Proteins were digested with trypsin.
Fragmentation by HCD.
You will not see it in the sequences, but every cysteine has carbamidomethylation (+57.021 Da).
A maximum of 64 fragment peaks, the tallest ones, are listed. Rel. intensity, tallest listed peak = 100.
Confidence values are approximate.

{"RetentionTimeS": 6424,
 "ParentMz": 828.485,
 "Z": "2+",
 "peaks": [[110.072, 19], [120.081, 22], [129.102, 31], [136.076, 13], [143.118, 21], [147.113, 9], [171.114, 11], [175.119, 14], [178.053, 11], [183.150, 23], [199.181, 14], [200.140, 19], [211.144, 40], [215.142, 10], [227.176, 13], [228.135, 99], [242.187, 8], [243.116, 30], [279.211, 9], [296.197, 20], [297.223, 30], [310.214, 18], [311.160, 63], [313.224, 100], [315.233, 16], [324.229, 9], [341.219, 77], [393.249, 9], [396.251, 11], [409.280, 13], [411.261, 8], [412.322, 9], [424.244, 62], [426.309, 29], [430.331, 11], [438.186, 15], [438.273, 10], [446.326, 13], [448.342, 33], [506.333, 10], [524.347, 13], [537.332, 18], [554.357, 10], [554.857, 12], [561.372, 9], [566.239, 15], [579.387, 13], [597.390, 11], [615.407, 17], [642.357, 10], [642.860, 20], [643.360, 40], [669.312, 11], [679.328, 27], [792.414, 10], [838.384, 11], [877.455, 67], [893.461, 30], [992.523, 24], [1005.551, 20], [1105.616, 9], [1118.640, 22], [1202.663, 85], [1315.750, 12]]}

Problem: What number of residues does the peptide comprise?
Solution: The peptide has 15 residues.

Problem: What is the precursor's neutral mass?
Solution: Applying (m/z − 1.00728) × 2 yields 1654.955 Da.

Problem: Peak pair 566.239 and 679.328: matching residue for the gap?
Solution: Here the gap is 113.089, a match for leucine or isoleucine (L/I) with its residue mass of 113.084.

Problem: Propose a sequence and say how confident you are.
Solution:
1) LGGILPLVTILQCMK (confidence 0.99)

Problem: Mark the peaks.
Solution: 129.102 y(1)-H2O, 143.118 a(2), 147.113 y(1), 171.114 b(2), 200.140 a(3), 228.135 b(3), 310.214 internal-PLV, 313.224 a(4), 324.229 internal-ILP, 341.219 b(4), 411.261 internal-PLVT, 438.186 y(3), 524.347 internal-PLVTI, 566.239 y(4), 679.328 y(5), 792.414 y(6), 893.461 y(7), 992.523 y(8), 1105.616 y(9), 1202.663 y(10), 1315.750 y(11)

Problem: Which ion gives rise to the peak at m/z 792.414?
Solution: What appears at m/z 792.414 is y(6), namely the last 6 residues (ILQCMK), charge 1+.

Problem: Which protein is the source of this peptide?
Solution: Armadillo repeat-containing protein 5 (ARMC5, Q96C12), residues 152 to 166.

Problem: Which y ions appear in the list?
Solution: y1, y3, y4, y5, y6, y7, y8, y9, y10 and y11.

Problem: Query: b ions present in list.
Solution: b2, b3 and b4.